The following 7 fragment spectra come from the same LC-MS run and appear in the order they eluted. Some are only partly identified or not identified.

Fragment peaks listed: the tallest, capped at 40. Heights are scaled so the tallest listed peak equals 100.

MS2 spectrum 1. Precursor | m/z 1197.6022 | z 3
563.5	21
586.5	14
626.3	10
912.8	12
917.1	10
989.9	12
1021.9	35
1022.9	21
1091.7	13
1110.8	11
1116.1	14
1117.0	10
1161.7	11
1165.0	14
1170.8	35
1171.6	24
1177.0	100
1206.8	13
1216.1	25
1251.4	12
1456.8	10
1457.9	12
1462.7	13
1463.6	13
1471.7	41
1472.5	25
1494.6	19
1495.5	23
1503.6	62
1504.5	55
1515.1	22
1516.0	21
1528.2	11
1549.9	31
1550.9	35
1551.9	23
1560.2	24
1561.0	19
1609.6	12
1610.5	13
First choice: NMKVLPGM[Oxidation]HHPIQMKPADSEKNNAVEDRKLF (0.65) or NMKVLPGMHHPIQM[Oxidation]KPADSEKNNAVEDRKLF (0.10) or NM[Oxidation]KVLPGMHHPIQMKPADSEKNNAVEDRKLF (0.10)
Protein's organism: Homo sapiens
Ions assigned, taking the likeliest candidate: y4 563.5 | b5 586.5 | y16(2+) 917.1 | b18(2+) 1021.9 | y9 1091.7 | y19(2+) 1110.8 | y29(3+) 1116.1 | b10 1161.7 | y21-H2O(2+) 1206.8 | y21(2+) 1216.1 | y26(2+) 1503.6 | b27(2+) 1515.1 | y13 1549.9 | y27-H2O(2+) 1550.9 | y27(2+) 1560.2 | y28(2+) 1609.6

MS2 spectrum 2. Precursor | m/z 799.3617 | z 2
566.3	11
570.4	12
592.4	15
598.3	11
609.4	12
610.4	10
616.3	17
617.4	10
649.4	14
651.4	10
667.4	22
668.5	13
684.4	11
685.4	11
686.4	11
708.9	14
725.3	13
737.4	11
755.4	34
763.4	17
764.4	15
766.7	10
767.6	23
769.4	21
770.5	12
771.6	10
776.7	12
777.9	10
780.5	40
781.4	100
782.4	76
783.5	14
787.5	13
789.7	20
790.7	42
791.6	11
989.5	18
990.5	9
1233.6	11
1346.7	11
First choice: HNIEDGSVQLADHY (0.45)
Ions assigned: b5-NH3 592.4 | b5 609.4 | b6-NH3 649.4 | p-H2O(2+) 790.7 | y9 989.5 | y9+i 990.5 | y11 1233.6 | y12 1346.7

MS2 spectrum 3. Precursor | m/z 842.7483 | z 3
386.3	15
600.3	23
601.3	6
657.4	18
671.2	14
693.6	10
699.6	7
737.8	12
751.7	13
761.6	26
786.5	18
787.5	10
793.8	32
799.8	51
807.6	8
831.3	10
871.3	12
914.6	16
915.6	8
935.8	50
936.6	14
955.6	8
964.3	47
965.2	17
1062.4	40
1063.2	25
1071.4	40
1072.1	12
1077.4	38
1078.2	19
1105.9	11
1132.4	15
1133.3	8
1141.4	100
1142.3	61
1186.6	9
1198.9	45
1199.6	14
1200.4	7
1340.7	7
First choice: NQN[Deamidated]LLTQQSIGAAGSQKEGPEGANL (0.30) or N[Deamidated]QNLLTQQSIGAAGSQKEGPEGANL (0.30) or NQNLLTQQ[Deamidated]SIGAAGSQKEGPEGANL (0.05) or NQNLLTQ[Deamidated]QSIGAAGSQKEGPEGANL (0.05)
Ions assigned, taking the likeliest candidate: y6 600.3 | y6+i 601.3 | y7 657.4 | b13(2+) 671.2 | y15(2+) 693.6 | b14(2+) 699.6 | y8 786.5 | y8+i 787.5 | y17(2+) 793.8 | b17(2+) 871.3 | y9 914.6 | y9+i 915.6 | b18(2+) 935.8 | b19(2+) 964.3 | b21(2+) 1077.4 | b22(2+) 1105.9 | b23(2+) 1141.4 | y12 1186.6 | b13 1340.7

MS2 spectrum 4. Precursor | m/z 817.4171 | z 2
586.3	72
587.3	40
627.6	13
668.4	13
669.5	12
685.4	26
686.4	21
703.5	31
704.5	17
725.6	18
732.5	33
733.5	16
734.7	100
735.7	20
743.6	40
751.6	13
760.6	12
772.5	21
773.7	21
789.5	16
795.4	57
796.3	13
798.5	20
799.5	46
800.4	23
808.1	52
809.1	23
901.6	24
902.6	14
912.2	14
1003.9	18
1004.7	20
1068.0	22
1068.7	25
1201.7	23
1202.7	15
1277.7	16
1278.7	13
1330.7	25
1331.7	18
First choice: LGGKNFDEKLVEHF as its M+1 isotope (0.95)
Share of listed intensity explained: 40%; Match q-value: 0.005; Protein's organism: Homo sapiens
Ions assigned: y11(2+) 703.5 | b7 732.5 | b7+i 733.5 | b13(2+) 734.7 | y13(2+) 760.6 | y6 772.5 | p-H2O(2+) 808.1 | y7 901.6 | y7+i 902.6 | b11 1201.7 | b11+i 1202.7 | y10 1277.7 | y10+i 1278.7 | b12 1330.7 | b12+i 1331.7

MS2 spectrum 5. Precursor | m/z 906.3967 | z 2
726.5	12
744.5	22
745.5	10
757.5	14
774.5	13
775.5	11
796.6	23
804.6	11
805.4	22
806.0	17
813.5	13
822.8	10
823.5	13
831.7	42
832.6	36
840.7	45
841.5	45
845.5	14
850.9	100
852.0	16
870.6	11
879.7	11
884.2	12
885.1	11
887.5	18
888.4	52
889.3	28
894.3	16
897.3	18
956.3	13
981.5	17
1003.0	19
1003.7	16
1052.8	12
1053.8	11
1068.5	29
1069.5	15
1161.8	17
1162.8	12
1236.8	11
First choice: N[Deamidated]GGLGSSGLSN[Deamidated]GTGSTMEAL (0.50)
Ions assigned: b9-H2O 726.5 | b9 744.5 | b9+i 745.5 | b10-H2O 813.5 | b10 831.7 | y10 981.5 | b12 1003.7 | y11 1068.5 | y11+i 1069.5 | b14 1161.8 | b14+i 1162.8

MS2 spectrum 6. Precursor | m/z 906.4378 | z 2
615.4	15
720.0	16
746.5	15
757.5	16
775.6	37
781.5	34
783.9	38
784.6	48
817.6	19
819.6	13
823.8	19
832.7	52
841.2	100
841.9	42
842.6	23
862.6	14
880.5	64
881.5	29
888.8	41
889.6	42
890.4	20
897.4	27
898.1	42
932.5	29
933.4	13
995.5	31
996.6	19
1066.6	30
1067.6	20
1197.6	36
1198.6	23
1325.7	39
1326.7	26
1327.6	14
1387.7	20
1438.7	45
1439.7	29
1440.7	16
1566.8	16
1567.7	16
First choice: SSLHPMGGLN[Deamidated]AMQLQNL (0.98)
Share of listed intensity explained: 61%; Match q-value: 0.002; Protein's organism: Homo sapiens
Ions assigned: y5 615.4 | b14(2+) 720.0 | y6 746.5 | b15(2+) 783.9 | y7 817.6 | y15(2+) 819.6 | b16(2+) 841.2 | b9 880.5 | b9+i 881.5 | p-H2O(2+) 897.4 | y8 932.5 | y8+i 933.4 | b10 995.5 | b10+i 996.6 | b11 1066.6 | b11+i 1067.6 | b12 1197.6 | b12+i 1198.6 | b13 1325.7 | b13+i 1326.7 | y13 1387.7 | b14 1438.7 | b14+i 1439.7 | b15 1566.8 | b15+i 1567.7

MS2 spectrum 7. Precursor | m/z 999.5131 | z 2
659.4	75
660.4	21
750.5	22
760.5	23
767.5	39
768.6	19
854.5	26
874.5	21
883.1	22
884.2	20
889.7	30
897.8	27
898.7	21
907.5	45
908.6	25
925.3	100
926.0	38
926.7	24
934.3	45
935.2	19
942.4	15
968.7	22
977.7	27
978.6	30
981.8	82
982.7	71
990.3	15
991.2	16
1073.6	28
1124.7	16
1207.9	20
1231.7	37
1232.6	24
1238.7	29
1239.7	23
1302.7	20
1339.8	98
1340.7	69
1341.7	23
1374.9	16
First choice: NLAALAAAASAAQNTPSGTNAL (0.90)
Share of listed intensity explained: 49%; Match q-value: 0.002; Protein's organism: Homo sapiens
Ions assigned: y7 659.4 | y7+i 660.4 | b9-NH3 750.5 | y8 760.5 | b9 767.5 | b9+i 768.6 | b10 854.5 | y9 874.5 | b11-H2O 907.5 | b12-H2O 978.6 | y11 1073.6 | b13 1124.7 | y13 1231.7 | y13+i 1232.6 | b14 1238.7 | b14+i 1239.7 | y14 1302.7 | b15 1339.8 | b15+i 1340.7

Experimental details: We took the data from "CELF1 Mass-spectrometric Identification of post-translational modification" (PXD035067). The biological source of the sample is Homo sapiens. The study asks how phosphorylation controls the stability of the RNA-binding protein CELF1 during epithelial-to-mesenchymal transition of breast epithelial cells. GFP-tagged CELF1 was expressed in MCF-10A cells treated with TGF-beta and the proteasome inhibitor MG-132, pulled down with GFP-trap, gel-purified and digested separately with trypsin or chymotrypsin to map post-translational modification sites. Sample conditions: strain: MCF-10A; material: cells, GFP-CELF1 immunoprecipitate gel band; genotype: overexpression of GFP-tagged wild-type CELF1; extract: chymotrypsin digest. enzyme=chymotrypsin. Fragmentation by CID; spectra measured on Orbitrap Fusion Lumos. Fragments were measured at unit resolution, so match them within 0.5 m/z.